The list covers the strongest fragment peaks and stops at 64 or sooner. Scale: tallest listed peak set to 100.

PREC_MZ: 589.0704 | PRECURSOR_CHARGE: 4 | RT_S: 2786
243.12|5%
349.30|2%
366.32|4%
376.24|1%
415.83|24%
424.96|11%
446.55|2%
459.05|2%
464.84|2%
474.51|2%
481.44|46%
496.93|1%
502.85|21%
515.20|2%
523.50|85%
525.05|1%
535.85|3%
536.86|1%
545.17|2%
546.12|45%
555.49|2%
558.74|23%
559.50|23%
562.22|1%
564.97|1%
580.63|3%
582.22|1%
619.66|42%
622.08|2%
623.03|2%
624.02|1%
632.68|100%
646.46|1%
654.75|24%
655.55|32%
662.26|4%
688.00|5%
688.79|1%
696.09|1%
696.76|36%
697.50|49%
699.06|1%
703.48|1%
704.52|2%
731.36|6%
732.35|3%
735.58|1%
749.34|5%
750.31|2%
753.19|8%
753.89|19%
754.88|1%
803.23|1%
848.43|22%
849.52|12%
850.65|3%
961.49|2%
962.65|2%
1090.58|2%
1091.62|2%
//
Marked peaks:
| m/z | ion |
|---|---|
| 558.74 | y8^2 |
| 632.68 | y9^2 +F |
| 696.76 | y10^2 +E |
| 753.89 | y11^2 +L |
| 502.85 | y11^3 |
| 535.85 | y12^3 +V |
| 662.26 | b4 |
| 749.34 | b5 +S |
| 848.43 | b6 +V |
| 424.96 | b6^2 |
| 961.49 | b7 +L |
| 481.44 | b7^2 |
| 1090.58 | b8 +E |
| 546.12 | b8^2 |
| 619.66 | b9^2 +F |
| 654.75 | b10^2 +A |
| 688.00 | y10-H2O^2 |
| 731.36 | b5-H2O |
| 523.50 | y2 or y7^2 |
| 732.35 | b5-H2O+i |
| 750.31 | b5+i |
| 849.52 | b6+i |
| 1091.62 | b8+i |
Potential peptides:
  (tmt)-GEVFSVLEFAPSNHSFK(tmt) (0.99)
Modified residues: a TMT 6/10/11-plex tag on the N-terminus and a TMT 6/10/11-plex tag on K17; Formula: C104[13C]8H167N23[15N]2O30; Mass error: +0.2 ppm; Explained intensity: 73%; Backbone bonds with an ion: 7 of 16; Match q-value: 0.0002; Protein's organism: Homo sapiens; Measured neutral mass: 2352.252 Da; Residues the ladder does not order: G1-F4, P11-K17

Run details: The sample material stems from Homo sapiens. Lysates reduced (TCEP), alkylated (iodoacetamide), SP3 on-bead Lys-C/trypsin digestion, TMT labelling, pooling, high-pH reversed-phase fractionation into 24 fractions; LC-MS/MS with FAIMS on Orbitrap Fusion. Sample conditions: material: cell line lysate. The enzyme used for digestion was trypsin. Which instrument and fragmentation? Orbitrap Fusion and CID. MS2 resolution: low (0.5 m/z tolerance).